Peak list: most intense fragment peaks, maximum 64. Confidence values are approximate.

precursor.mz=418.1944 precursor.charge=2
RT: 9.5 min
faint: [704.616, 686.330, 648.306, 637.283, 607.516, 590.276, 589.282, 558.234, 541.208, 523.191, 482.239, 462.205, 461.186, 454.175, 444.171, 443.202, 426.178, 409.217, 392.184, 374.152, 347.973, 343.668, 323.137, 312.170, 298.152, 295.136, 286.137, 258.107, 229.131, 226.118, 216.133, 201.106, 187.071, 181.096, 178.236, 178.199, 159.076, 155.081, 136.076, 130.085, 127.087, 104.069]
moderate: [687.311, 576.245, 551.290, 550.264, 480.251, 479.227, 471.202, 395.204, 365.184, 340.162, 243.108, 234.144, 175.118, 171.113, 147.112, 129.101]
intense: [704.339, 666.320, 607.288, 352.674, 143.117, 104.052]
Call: MPGANMSK
Conf.: near certain
Lower-ranked matches: none
Modifications: none | Calculated mass: 834.3728 Da | Intensity explained: 62% | Bonds covered: 7 of 7 | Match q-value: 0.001 | From protein: Uncharacterized protein (I4F81_011650, A0ACC3CGW6) | Neutral mass: 834.374 Da
Peak assignments: y(1) at 147.112; y(2) at 234.144; y(3) at 365.184; y(4) at 479.227; y(5) at 550.264; y(6) at 607.288; y(7) at 704.339; y(7)++ at 352.674; b(5) at 471.202; y(1)-H2O at 129.101; y(1)-NH3 at 130.085; y(2)-H2O at 216.133; y(4)-NH3 at 462.205; y(7)-H2O at 686.330; y(7)-NH3 at 687.311; y(7)-H2O++ at 343.668; b(5)-NH3 at 454.175; a(2) at 201.106; PG-CO internal at 127.087; PG internal at 155.081; PGA internal at 226.118; GAN internal at 243.108; PGAN internal at 340.162; GANM internal at 374.152; PGANMS internal at 558.234; Imm-M at 104.052

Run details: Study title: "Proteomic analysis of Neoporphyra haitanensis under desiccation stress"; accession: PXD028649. The biological source of the sample is Pyropia haitanensis. The proteins had been digested by trypsin. Fragment spectra were generated by HCD and measured on Orbitrap Fusion Lumos.